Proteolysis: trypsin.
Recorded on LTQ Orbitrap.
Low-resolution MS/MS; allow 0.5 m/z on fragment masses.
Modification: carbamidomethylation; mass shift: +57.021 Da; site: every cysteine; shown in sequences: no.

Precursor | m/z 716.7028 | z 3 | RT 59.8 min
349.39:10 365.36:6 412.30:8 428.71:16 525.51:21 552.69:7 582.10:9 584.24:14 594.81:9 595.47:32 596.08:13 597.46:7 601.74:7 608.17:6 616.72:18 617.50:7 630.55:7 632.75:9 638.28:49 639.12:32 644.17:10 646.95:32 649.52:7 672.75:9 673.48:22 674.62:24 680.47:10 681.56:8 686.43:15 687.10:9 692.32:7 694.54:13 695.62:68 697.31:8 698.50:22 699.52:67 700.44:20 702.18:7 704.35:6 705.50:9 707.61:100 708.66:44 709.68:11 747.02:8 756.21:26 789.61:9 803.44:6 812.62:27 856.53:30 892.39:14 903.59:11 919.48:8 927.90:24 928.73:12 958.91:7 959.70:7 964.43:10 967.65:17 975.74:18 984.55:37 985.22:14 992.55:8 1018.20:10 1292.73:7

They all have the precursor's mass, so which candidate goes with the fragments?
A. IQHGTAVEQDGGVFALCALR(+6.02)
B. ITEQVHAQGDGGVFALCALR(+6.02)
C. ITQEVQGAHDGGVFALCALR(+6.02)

It is C, ITQEVQGAHDGGVFALCALR(+6.02). b and y ions matched: 18 for A, 19 for B and 21 for C.

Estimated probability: 0.99
What each peak is: 365.36: y3, 525.51: y4, 638.28: y5, 856.53: y7, 428.71: y7 2+, 789.61: y15 2+, 903.59: y17 2+, 967.65: y18 2+, 1018.20: y19 2+, 699.52: b6, 964.43: b9, 597.46: b12 2+, 1292.73: b13, 646.95: b13 2+, 812.62: b16 2+, 892.39: b17 2+, 927.90: b18 2+, 984.55: b19 2+, 692.32: y6-NH3, 747.02: b15-H2O 2+, 803.44: b16-H2O 2+, 975.74: b19-H2O 2+, 756.21: b15 2+ or b7, 700.44: b6 isotope